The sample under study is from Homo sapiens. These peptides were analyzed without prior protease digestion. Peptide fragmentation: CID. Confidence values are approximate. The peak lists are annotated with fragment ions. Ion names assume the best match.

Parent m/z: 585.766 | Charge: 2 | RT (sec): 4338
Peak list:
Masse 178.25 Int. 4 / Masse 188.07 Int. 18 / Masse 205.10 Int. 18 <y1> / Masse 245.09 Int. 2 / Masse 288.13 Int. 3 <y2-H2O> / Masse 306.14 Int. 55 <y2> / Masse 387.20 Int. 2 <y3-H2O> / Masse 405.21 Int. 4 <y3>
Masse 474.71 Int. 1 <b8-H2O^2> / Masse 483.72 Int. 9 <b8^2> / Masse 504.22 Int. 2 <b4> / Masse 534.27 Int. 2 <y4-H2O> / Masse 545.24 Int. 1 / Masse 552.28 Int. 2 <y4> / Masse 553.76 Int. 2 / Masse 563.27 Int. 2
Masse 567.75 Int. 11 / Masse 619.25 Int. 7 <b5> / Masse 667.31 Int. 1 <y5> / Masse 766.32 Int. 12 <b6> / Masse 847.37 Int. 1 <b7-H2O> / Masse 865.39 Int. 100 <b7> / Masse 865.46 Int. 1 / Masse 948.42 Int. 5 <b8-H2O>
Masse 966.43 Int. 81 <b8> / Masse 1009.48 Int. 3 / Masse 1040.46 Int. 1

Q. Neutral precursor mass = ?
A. 1169.517 Da, the result of (m/z minus 1.00728) times 2.

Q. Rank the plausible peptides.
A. RSMEDFVTW
Reliability: firm, 99%
Not ruled out: none in contention

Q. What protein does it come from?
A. U3 small nucleolar ribonucleoprotein protein IMP3 (IMP3, Q9NV31), residues 152 to 160.

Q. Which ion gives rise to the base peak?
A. At m/z 865.39 the ion is b7, which denotes the first 7 residues (RSMEDFV), charge 1+.